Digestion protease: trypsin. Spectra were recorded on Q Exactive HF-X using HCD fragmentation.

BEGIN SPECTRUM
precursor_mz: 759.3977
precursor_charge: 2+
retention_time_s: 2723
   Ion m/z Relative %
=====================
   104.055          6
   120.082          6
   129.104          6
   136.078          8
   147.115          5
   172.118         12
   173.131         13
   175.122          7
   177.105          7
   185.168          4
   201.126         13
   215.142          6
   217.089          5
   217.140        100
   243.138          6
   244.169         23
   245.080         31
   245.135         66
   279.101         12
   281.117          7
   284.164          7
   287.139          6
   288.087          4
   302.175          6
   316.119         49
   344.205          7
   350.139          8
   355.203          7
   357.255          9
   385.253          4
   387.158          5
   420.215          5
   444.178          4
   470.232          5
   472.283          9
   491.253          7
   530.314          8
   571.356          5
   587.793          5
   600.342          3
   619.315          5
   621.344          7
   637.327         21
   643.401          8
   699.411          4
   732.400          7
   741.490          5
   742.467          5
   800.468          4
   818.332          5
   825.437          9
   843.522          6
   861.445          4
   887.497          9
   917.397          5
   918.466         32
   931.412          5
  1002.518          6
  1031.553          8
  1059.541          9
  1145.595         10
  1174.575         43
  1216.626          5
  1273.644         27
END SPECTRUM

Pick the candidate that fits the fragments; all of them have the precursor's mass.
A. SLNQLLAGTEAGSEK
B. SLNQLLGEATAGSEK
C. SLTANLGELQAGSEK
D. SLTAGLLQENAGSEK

Choice C, SLTANLGELQAGSEK.

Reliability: 0.90
Assigned peaks:
147.115  y1+
420.215  y4+
491.253  y5+
619.315  y6+
732.400  y7+
861.445  y8+
918.466  y9+
1031.553  y10+
1145.595  y11+
1216.626  y12+
201.126  b2+
302.175  b3+
600.342  b6+
129.104  y1-H2O+
284.164  b3-H2O+
355.203  b4-H2O+
470.232  b5-NH3+
173.131  a2+